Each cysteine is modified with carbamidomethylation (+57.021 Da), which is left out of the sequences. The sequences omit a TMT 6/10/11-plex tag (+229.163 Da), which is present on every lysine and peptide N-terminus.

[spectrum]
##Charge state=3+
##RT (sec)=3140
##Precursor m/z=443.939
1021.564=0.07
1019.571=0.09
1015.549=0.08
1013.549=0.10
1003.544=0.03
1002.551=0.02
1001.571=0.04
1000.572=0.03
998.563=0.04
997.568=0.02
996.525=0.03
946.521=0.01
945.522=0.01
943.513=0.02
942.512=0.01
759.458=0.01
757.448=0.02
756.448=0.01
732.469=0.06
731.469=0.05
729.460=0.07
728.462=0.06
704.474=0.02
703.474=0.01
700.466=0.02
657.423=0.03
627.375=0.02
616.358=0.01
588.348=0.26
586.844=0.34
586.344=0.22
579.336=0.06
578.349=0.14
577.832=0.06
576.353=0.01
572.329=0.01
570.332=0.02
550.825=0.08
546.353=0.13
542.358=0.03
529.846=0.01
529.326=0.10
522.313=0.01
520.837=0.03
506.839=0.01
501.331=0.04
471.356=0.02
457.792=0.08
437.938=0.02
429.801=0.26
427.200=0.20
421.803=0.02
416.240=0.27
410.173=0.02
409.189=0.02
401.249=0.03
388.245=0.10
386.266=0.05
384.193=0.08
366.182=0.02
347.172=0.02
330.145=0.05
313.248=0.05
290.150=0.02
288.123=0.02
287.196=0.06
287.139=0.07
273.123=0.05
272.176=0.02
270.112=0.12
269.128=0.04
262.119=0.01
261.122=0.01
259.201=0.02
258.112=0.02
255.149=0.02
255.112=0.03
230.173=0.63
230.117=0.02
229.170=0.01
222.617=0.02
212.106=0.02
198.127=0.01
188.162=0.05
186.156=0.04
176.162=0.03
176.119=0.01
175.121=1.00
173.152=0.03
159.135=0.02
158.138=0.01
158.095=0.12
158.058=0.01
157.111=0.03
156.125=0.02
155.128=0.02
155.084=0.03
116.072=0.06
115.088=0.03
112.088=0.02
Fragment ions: 175.121 y1, 290.150 y2, 347.172 y3, 222.617 y4^2+, 401.249 y5^2+, 457.792 y6^2+, 522.313 y7^2+, 287.196 b1, 416.240 b2, 529.326 b3, 520.837 b6^2+, 578.349 b7^2+, 157.111 y1-H2O, 158.095 y1-NH3, 273.123 y2-NH3, 330.145 y3-NH3, 427.200 y4-NH3, 259.201 a1, 388.245 a2, 501.331 a3, 437.938 prec-H2O^3+, 270.112 internal-PGD, 627.375 internal-KPGD, 112.088 R-NH3 immonium, 230.173 whole tag
Best hit: GELKPGDR 0.99
Modified residues: only the fixed ones
Share of listed intensity explained: 48%
Protein: GntR domain protein (Dhaf_3404, B8FPJ0)
Taxon: Desulfitobacterium hafniense

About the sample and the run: Taxonomy: Desulfitobacterium hafniense DCB-2. Digested with trypsin. Recorded with HCD fragmentation (instrument: Orbitrap Fusion Lumos).